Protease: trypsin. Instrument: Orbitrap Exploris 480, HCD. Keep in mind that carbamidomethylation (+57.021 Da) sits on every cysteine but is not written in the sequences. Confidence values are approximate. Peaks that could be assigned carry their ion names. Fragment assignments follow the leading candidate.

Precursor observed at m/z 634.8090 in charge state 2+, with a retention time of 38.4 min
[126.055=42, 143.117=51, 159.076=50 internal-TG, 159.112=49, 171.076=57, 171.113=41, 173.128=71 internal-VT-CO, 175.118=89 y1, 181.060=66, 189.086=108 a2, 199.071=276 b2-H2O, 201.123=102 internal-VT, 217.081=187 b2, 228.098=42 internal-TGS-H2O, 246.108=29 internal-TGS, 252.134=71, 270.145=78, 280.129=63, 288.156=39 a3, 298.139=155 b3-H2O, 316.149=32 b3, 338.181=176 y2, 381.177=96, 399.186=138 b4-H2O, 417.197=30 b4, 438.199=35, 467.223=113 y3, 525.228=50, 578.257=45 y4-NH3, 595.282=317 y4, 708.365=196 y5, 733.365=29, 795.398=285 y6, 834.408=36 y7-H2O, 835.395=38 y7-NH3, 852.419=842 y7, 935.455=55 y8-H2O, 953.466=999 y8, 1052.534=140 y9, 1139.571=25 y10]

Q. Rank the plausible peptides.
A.
* ESVTGSIQEYR: 0.99

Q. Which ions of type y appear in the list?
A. y1, y2, y3, y4, y5, y6, y7, y8, y9 and y10.

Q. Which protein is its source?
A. (rape) hypothetical protein (DARMORV10_C08P41490.1, A0A816UXK2, Brassica napus), residues 46 to 56.

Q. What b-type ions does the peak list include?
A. b2, b3 and b4.

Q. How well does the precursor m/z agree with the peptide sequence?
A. The error is -0.8 ppm relative to the theoretical m/z of 634.8095.